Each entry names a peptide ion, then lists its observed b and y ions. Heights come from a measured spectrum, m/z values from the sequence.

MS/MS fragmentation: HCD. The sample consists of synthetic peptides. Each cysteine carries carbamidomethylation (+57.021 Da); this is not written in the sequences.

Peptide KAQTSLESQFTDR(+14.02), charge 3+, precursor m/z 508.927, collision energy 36
```text
189.135  46% [y1+]
200.139  3% [b2+]
276.642  1% [y4++]
304.162  13% [y2+]
328.198  8% [b3+]
405.209  62% [y3+]
429.246  7% [b4+]
516.278  24% [b5+]
552.278  100% [y4+]
629.362  34% [b6+]
663.320  28% [y11++]
680.336  16% [y5+]
758.404  20% [b7+]
767.368  31% [y6+]
845.436  4% [b8+]
896.411  8% [y7+]
973.495  4% [b9+]
```

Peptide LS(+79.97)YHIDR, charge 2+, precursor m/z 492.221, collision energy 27
```text
175.119  46% [y1+]
270.648  91% [y4++]
281.090  3% [b2+]
290.146  27% [y2+]
352.180  28% [y5++]
403.230  98% [y3+]
435.679  5% [y6++]
540.289  100% [y4+]
703.352  21% [y5+]
```

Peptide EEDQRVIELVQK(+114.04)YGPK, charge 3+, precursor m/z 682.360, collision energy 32
```text
147.113  50% [y1+]
244.166  20% [y2+]
259.092  15% [b2+]
301.187  30% [y3+]
379.177  9% [b6++]
417.727  8% [y6++]
464.250  38% [y4+]
467.261  12% [y7++]
500.241  14% [b8++]
523.803  7% [y8++]
706.388  43% [y5+]
834.447  100% [y6+]
836.481  21% [y13++]
870.432  18% [b7+]
893.994  39% [y14++]
933.515  54% [y7+]
958.515  14% [y15++]
999.474  72% [b8+]
1046.599  21% [y8+]
1112.558  37% [b9+]
1175.642  22% [y9+]
1211.627  16% [b10+]
```

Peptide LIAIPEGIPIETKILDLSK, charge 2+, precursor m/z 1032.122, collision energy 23
```text
227.175  8% [b2+]
298.213  45% [b3+]
347.229  3% [y3+]
411.297  19% [b4+]
637.392  2% [b6+]
694.413  8% [b7+]
807.497  16% [b8+]
826.977  94% [y15++]
883.519  17% [y16++]
919.038  19% [y17++]
1256.746  33% [y11+]
1369.830  2% [y12+]
1426.852  6% [y13+]
1652.947  100% [y15+]
1830.099  2% [b17+]
```

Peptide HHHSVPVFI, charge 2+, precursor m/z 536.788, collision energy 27
```text
132.102  14% [y1+]
275.125  21% [b2+]
279.170  100% [y2+]
299.646  16% [b5++]
348.172  57% [b6++]
378.239  2% [y3+]
397.706  84% [b7++]
412.184  9% [b3+]
471.241  40% [b8++]
475.292  44% [y4+]
499.216  7% [b4+]
574.360  2% [y5+]
598.284  85% [b5+]
695.337  4% [b6+]
794.406  88% [b7+]
941.474  19% [b8+]
```

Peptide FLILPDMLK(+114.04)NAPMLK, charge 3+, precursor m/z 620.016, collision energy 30
```text
147.113  6% [y1+]
260.197  4% [y2+]
261.160  35% [b2+]
374.244  11% [b3+]
458.258  2% [y7++]
487.328  1% [b4+]
488.290  15% [y4+]
514.800  2% [y8++]
559.327  4% [y5+]
580.320  4% [y9++]
637.833  2% [y10++]
673.370  12% [y6+]
685.879  2% [b11++]
686.360  100% [y11++]
742.902  28% [y12++]
799.444  5% [y13++]
856.467  2% [b14++]
915.508  8% [y7+]
1028.592  4% [y8+]
1159.633  3% [y9+]
1274.660  2% [y10+]
1371.712  9% [y11+]
```